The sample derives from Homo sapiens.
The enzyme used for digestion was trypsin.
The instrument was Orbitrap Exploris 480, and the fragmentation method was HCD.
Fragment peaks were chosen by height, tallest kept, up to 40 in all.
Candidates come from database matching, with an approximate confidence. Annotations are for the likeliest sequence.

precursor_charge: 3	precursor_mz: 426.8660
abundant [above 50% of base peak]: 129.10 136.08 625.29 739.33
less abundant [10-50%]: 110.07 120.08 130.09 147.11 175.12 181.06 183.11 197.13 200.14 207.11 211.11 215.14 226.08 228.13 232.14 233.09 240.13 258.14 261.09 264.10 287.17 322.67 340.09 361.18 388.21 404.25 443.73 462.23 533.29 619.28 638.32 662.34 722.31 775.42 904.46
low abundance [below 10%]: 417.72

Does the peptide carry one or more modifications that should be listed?
No modifications to list.

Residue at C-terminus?
Lysine [K].

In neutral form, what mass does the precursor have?
1277.576 Da, from (m/z − 1.00728) × 3.

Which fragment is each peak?
y1 +K: 147.11
y3 +KE: 404.25
y4 +E: 533.29
y5 +E: 662.34
y6 +L: 775.42
y6^2: 388.21
y7 +E: 904.46
y1-18: 129.10
y1-17: 130.09
y2-18: 258.14
y5-18^2: 322.67
y7-18^2: 443.73
b2-18: 226.08

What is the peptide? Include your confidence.
ENMELEEKEK (0.99)

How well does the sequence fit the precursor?
theoretical_mz=426.8676; error=-3.7 ppm.

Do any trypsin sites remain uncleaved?
The chain stayed uncut after K8, which makes 1.

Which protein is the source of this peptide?
SWI/SNF-related matrix-associated actin-dependent regulator of chromatin subfamily A member 5 (SMARCA5, O60264), residues 1011 to 1020.

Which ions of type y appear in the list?
y1, y3, y4, y5, y6 and y7.